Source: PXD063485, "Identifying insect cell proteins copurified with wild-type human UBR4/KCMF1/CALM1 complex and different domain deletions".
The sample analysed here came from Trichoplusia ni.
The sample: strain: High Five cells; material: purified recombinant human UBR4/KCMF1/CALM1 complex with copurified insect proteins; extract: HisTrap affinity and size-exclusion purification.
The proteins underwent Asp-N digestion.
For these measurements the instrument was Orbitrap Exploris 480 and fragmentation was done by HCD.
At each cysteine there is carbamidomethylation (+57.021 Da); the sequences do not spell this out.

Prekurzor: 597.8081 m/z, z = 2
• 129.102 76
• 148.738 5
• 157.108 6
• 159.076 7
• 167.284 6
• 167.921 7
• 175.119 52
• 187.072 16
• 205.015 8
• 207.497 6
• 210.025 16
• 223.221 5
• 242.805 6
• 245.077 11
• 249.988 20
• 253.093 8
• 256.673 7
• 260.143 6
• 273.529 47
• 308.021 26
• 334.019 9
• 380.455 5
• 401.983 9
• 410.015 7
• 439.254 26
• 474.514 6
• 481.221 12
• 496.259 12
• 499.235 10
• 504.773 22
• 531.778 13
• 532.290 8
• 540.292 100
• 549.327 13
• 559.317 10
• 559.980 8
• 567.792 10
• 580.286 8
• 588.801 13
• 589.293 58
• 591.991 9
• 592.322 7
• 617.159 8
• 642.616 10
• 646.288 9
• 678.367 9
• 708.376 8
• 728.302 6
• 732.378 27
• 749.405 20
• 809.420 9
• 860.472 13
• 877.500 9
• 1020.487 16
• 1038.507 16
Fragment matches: 175.119 [y1+ +R]; 549.327 [y4+ +FAR]; 678.367 [y5+ +E]; 749.405 [y6+ +A]; 877.500 [y7+ +K]; 439.254 [y7++]; 504.773 [y8++ +M]; 540.292 [y9++ +A]; 187.072 [b2+ +DA]; 646.288 [b6+]; 1020.487 [b9+ +FAR]; 157.108 [y1-H2O+]; 732.378 [y6-NH3+]; 860.472 [y7-NH3+]; 496.259 [y8-NH3++]; 531.778 [y9-NH3++]; 499.235 [b5-H2O+]; 159.076 [a2+]; 588.801 [parent-H2O++]; 589.293 [parent-NH3++]; 260.143 [MK internal]
Interpretation: DAMKAEFARR [0.99]
Modified residues: none
Chemical formula: C50H83N17O15S
Precursor error: +3.4 ppm
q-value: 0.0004
Taxon: Trichoplusia ni